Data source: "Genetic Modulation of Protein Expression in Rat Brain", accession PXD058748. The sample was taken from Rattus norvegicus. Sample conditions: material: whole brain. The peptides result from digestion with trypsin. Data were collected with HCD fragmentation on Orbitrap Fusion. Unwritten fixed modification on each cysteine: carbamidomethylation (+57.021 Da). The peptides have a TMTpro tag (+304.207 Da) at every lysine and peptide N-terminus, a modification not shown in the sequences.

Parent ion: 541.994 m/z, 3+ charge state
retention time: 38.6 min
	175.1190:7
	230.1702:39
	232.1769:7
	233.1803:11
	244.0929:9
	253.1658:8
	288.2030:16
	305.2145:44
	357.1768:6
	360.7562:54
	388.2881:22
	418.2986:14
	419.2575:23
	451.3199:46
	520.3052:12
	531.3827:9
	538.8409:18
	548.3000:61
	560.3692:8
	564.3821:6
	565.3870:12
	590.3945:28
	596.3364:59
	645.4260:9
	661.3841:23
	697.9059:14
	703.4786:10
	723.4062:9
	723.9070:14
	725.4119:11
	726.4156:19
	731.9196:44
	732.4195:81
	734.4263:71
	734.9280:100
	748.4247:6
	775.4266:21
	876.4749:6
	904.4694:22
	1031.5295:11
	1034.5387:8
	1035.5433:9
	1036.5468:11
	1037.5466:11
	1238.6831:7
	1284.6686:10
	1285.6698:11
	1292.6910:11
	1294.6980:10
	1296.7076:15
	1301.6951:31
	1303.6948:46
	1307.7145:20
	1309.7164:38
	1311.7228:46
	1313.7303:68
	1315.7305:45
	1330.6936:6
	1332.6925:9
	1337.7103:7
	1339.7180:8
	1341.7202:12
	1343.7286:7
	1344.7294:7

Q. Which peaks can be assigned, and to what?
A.
451.3199 → y1+ +K
360.7562 → y3++ +LR
538.8409 → y6++ +LNE
419.2575 → b1+ +N
548.3000 → b2+ +E
661.3841 → b3+ +L
775.4266 → b4+ +N
904.4694 → b5+ +E
590.3945 → y2-NH3+
703.4786 → y3-NH3+
520.3052 → a2+
876.4749 → a5+
357.1768 → internal ELN
305.2145 → cleaved tag

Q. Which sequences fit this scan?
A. {"NELNELRK": 0.99}

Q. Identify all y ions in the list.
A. y1, y3 and y6.

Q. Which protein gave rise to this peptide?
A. Unconventional myosin-Va (Myo5a, Q9QYF3), residues 1220 to 1227.

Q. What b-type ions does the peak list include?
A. b1, b2, b3, b4 and b5.

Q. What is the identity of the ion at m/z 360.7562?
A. Peak m/z 360.7562 -> y3++: the last 3 residues (LRK), charge 2+.